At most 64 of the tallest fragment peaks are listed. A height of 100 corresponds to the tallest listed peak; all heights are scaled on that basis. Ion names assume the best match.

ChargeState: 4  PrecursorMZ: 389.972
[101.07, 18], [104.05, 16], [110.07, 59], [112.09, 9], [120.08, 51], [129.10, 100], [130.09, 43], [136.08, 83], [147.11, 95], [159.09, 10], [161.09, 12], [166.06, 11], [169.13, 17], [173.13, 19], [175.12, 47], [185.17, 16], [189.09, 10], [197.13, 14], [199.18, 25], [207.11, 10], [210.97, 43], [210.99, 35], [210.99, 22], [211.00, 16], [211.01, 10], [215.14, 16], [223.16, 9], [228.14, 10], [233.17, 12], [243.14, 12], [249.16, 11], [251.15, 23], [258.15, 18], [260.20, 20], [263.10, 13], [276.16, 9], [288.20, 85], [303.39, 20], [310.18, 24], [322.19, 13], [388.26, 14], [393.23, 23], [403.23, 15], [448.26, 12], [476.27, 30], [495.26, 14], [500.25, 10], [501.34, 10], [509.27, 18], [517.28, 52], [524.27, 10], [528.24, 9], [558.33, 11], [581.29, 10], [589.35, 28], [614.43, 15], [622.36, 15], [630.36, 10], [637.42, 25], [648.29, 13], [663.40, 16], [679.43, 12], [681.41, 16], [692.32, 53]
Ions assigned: 147.11 (y1) | 509.27 (y4) | 622.36 (y5) | 129.10 (y1-H2O) | 130.09 (y1-NH3) | 258.15 (y2-NH3) | 199.18 (a2) | 322.19 (int LHA) | 101.07 (Imm-Q) | 110.07 (Imm-H) | 136.08 (Imm-Y)
Best candidate: ILHAYTHVLAYQK - medium
Neutral mass: 1555.859 Da

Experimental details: The origin of the sample is Drosophila melanogaster. For digestion, trypsin was used. Fragmentation: HCD.